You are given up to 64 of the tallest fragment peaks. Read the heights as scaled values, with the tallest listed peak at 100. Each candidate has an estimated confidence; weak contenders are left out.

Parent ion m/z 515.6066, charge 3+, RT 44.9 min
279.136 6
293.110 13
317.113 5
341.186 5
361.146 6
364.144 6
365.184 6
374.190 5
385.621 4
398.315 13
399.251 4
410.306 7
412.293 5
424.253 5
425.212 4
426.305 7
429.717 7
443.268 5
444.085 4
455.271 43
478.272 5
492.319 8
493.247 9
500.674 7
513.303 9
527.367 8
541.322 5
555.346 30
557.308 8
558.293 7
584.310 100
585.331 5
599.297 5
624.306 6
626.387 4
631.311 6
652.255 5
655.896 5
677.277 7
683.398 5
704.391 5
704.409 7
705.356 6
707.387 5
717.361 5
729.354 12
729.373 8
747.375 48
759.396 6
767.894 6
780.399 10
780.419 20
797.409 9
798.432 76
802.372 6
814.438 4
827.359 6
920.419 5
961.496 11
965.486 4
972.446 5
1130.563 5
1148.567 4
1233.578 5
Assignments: none made
Top hit: no peptide assigned

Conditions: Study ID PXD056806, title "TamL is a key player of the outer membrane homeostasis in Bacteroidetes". This one is from Flavobacterium johnsoniae. Recorded for this sample: medium: CYE medium. Proteins were digested with trypsin. The instrument used was timsTOF Pro.